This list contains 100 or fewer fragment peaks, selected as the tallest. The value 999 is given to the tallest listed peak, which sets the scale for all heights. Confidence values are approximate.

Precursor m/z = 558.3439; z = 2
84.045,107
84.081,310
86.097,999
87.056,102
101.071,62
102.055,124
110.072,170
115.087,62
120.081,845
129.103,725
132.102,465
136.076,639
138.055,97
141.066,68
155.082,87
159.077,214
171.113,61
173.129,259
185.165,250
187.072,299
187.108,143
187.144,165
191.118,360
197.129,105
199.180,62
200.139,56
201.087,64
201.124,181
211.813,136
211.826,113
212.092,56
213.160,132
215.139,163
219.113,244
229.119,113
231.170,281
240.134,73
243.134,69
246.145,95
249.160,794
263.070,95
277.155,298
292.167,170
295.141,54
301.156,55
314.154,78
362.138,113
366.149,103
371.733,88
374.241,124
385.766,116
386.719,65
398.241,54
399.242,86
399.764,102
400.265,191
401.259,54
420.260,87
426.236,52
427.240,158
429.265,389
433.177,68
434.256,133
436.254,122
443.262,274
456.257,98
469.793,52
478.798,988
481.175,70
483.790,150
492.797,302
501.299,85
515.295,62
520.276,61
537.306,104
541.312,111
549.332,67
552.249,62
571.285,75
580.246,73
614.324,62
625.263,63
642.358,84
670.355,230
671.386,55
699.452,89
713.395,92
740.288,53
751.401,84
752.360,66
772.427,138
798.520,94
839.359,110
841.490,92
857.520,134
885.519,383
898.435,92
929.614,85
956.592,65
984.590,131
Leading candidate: GESKRITLVL
Posterior probability: 95%
Modified residues: none; Molecular formula: C49H90N14O15; Theoretical neutral mass: 1114.6710 Da; Precursor error: +2.0 ppm; Organism: Homo sapiens; Observed mass: 1114.673 Da; Residues whose order the peaks leave open: G1-E2, S3-I6
Interpreted peaks: Imm-E-H2O (84.045), Imm-K-NH3 (84.081), Imm-L/I (86.097), Imm-E (102.055), y1 (132.102), a2 (159.077), b2 (187.072), y2-H2O (213.160), y2 (231.170), b7 2+ (386.719), b8-H2O 2+ (434.256), b8 2+ (443.262), b9-H2O 2+ (483.790), b9 2+ (492.797), precursor-H2O 2+ (549.332), b6 (671.386), b7 (772.427), a8 (857.520), b8 (885.519), y8 (929.614), a9 (956.592), b9 (984.590)

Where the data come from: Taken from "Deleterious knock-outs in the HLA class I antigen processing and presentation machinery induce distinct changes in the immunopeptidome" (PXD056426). Taxonomy: Homo sapiens. Sample conditions: strain: HAP1; material: cultured cells; extract: HLA class I immunopeptides (W6/32 immunoprecipitation). No protease digestion was performed before the peptides were measured. MS2 spectra: HCD, acquired on Q Exactive HF.